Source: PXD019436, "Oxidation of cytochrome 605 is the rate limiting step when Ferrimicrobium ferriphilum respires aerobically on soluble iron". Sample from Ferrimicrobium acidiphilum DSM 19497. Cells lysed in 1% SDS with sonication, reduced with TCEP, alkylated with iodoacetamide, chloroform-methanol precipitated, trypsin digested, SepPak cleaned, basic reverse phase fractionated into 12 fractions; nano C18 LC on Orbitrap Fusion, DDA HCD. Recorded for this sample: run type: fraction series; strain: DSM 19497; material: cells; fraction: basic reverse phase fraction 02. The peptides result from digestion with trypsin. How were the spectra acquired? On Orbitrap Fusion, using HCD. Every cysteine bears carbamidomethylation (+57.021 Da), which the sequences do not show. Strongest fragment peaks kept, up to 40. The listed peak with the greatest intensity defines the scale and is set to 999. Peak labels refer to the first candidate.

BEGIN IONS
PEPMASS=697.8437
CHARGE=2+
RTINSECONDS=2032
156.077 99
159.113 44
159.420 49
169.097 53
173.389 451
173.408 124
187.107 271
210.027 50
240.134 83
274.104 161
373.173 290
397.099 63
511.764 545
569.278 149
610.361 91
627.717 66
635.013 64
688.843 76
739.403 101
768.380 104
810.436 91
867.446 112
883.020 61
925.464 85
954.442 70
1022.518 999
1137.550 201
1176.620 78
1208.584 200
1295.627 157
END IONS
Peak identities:
y1 +H	156.077
y5	610.361
y6 +E	739.403
y7 +A	810.436
y8 +D	925.464
y9 +P	1022.518
y9^2+	511.764
y10 +D	1137.550
y10^2+	569.278
y11 +A	1208.584
y12 +S	1295.627
b2 +VS	187.107
b4 +AD	373.173
b2-H2O	169.097
b3-H2O	240.134
a2	159.113
precursor-H2O^2+	688.843
int. SAD	274.104
Peptide: VSADPDAELEIVH
Confidence: 99%
Other contenders: nothing close
Modified residues: none | Formula: C60H95N15O23 | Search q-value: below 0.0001 | Organism: Ferrimicrobium acidiphilum | Neutral mass: 1393.673 Da | Residues the ladder does not order: L9-V12